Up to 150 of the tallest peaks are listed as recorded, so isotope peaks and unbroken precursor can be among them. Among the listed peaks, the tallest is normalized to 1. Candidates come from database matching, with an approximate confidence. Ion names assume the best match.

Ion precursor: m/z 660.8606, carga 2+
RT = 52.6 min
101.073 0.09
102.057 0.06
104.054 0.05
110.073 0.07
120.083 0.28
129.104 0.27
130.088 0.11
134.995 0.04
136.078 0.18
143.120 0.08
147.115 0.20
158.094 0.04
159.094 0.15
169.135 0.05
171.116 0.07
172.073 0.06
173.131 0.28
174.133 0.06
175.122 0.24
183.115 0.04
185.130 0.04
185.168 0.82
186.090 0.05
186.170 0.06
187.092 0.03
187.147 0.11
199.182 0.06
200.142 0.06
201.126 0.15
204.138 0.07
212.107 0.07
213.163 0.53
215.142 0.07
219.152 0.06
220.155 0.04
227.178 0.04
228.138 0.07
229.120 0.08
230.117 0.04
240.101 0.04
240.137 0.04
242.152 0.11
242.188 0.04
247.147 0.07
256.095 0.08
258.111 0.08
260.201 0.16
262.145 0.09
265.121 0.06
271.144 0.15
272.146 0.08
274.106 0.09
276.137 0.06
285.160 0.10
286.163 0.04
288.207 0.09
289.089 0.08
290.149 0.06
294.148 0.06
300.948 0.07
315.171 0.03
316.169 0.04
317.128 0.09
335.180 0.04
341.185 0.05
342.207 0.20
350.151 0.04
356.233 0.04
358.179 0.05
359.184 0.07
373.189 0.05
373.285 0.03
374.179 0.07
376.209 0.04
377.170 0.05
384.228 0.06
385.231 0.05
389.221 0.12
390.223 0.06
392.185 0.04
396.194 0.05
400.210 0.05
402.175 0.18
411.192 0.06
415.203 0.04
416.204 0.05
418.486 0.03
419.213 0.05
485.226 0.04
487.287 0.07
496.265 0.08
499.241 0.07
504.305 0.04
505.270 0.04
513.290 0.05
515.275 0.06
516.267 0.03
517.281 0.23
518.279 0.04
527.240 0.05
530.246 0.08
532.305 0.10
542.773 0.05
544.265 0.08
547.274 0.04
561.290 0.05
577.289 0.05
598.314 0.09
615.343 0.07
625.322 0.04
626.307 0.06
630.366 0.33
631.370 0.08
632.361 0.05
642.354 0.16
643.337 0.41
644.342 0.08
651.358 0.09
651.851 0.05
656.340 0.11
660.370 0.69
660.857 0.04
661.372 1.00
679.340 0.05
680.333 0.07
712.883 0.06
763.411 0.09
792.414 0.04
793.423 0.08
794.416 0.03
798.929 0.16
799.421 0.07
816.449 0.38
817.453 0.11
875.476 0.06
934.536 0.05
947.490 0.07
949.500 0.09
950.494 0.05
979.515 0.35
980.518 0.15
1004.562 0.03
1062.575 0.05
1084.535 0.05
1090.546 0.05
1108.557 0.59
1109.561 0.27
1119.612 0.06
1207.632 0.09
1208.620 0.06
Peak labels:
101.073: imm Q
102.057: imm E
136.078: imm Y
158.094: y1-NH3
159.094: imm W
175.122: y1
185.168: a2
186.170: a2 isotope
213.163: b2
290.149: y2
342.207: b3
374.179: internal-VEY-H2O
389.221: y3
390.223: y3 isotope
392.185: internal-VEY
400.210: y6-NH3 2+
505.270: b4
517.281: y4
630.366: y5
631.370: y5 isotope
651.851: p-H2O 2+
660.857: p 2+
799.421: y6-NH3
816.449: y6
817.453: y6 isotope
979.515: y7
980.518: y7 isotope
1090.546: y8-H2O
1108.557: y8
1109.561: y8 isotope
1207.632: y9
Peptide call: IVEYWIQVDR
Est. probability: 0.99
Competing matches: nothing close
Modified residues: none; Molecular formula: C62H93N15O17; Monoisotopic mass: 1319.6874 Da; Precursor error: +14.6 ppm; Bond coverage: 9 of 9; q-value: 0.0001; Organism: Brochothrix thermosphacta; Residues the ladder does not order: none

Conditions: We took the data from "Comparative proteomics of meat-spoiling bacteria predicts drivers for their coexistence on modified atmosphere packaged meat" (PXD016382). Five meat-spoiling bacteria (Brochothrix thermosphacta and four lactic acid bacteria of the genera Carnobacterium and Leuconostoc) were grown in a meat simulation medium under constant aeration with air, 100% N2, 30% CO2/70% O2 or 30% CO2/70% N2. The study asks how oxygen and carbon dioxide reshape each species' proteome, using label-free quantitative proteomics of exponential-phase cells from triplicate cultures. Sample conditions: material: bacterial cells; medium: meat simulation medium; time: exponential growth phase. Protease used: trypsin. Mass spectrometer: Q Exactive HF-X. Fragmentation method: HCD.